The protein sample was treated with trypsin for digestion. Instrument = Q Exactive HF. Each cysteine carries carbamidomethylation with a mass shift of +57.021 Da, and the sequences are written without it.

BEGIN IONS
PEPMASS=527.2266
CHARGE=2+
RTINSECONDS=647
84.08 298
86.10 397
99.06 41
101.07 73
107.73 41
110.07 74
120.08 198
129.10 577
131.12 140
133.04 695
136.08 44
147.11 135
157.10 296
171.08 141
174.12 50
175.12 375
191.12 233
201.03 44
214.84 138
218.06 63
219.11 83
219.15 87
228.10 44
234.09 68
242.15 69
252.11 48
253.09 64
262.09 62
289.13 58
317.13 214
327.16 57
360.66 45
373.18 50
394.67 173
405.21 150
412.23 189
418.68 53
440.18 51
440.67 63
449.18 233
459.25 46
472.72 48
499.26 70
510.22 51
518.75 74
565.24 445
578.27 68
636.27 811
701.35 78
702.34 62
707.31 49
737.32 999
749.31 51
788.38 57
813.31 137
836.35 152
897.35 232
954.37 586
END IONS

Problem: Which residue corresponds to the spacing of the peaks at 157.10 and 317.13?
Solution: They sit 160.03 apart, and that matches cysteine (C) with carbamidomethylation (residue mass 160.03).

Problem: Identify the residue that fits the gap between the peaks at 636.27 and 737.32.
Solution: The residue matching the gap of 101.05 is threonine (T), residue mass 101.05.

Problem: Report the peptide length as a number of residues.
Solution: Its length is 9 residues.

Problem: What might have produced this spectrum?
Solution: VGCTACTER (0.99)

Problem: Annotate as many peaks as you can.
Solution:
129.10 a2
133.04 immonium C(cam)
157.10 b2
175.12 y1
218.06 int. GC
234.09 int. CT-CO
262.09 int. CT
289.13 a3
317.13 b3
405.21 y3
440.18 y7-H2O^2
449.18 y7^2
565.24 y4
636.27 y5
737.32 y6
897.35 y7
954.37 y8

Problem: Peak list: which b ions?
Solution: b2 and b3.

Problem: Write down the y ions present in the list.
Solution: y1, y3, y4, y5, y6, y7 and y8.